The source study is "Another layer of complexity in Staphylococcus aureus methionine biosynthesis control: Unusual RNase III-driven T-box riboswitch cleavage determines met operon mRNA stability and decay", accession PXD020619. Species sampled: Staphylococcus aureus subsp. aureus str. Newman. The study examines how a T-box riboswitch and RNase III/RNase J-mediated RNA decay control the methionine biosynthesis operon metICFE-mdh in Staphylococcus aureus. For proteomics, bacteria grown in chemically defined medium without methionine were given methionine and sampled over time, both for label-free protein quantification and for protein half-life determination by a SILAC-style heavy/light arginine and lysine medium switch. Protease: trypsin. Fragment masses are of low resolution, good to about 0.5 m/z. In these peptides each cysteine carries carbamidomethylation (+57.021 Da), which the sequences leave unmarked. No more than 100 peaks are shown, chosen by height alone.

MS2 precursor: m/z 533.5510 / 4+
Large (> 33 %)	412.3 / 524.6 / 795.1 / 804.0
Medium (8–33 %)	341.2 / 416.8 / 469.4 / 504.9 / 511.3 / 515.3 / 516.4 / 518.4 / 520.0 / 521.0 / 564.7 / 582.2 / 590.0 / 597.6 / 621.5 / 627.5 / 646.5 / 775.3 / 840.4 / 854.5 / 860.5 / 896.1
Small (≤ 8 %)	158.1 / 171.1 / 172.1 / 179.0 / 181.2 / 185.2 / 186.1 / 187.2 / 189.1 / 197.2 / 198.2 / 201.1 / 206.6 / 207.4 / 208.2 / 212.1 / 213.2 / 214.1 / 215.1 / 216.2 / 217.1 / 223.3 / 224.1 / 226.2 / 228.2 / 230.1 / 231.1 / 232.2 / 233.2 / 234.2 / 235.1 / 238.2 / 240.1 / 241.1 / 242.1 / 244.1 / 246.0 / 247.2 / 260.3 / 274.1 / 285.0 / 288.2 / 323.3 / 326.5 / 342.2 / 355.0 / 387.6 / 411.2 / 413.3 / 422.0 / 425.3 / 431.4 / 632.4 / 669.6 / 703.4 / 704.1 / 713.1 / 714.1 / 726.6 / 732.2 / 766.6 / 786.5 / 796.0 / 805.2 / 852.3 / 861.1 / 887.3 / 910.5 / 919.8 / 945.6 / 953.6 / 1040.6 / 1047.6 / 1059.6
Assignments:
185.2	y1
206.6	y4^2
234.2	b2-18
242.1	y2
341.2	y3
412.3	y4
413.3	y4 13C
590.0	b11^2
597.6	b18^3 or y18-18^3
627.5	y19^3 or b6
646.5	b12^2
703.4	b13^2
732.2	b14^2
766.6	b15-18^2
775.3	b15^2
795.1	b16-18^2
804.0	b16^2
840.4	y9
860.5	b17^2 or y17-18^2
896.1	b18^2 or y18-18^2
Likeliest peptide: DK(+8)AAK(+8)PELAHTLNGSGLAVGR(+10)
Confidence: confident, 99%
Modifications: a heavy SILAC label on K2, a heavy SILAC label on K5 and a heavy SILAC label on R21
Molecular formula: C72[13C]18H153N21[15N]8O29
Mass error: -0.3 ppm
Cleavages seen: 10 of 20
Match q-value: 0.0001
Measured neutral mass: 2130.175 Da
Residues the ladder does not order: D1-T11